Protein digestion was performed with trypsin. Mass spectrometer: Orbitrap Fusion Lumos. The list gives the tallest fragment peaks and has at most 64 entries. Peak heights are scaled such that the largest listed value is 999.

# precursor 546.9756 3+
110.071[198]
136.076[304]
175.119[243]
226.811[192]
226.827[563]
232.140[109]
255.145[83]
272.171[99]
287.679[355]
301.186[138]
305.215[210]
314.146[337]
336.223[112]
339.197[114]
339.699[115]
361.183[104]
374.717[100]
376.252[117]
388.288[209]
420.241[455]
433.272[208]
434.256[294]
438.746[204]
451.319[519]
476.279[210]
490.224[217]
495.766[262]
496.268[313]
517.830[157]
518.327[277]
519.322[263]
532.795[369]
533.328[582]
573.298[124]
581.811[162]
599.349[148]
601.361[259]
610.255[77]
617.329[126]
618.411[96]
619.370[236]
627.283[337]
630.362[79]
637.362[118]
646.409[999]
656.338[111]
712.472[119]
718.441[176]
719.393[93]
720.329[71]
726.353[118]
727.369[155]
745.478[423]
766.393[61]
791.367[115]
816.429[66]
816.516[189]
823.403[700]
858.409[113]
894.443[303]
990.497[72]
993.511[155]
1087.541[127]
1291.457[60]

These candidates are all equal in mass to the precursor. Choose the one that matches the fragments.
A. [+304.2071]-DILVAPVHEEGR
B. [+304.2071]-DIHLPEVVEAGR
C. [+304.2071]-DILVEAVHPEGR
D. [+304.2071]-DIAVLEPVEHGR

Answer: A ([+304.2071]-DILVAPVHEEGR). A count of matched b and y ions gives 15 for A, 5 for B, 9 for C and 6 for D.

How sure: very high, 99%
What each peak is: 175.119 y_1; 232.140 y_2; 361.183 y_3; 490.224 y_4; 627.283 y_5; 314.146 y_5^2+; 726.353 y_6; 823.403 y_7; 894.443 y_8; 993.511 y_9; 420.241 b_1; 533.328 b_2; 646.409 b_3; 745.478 b_4; 816.516 b_5; 610.255 y_5-NH3; 618.411 a_3; 110.071 H immonium; 305.215 tag ion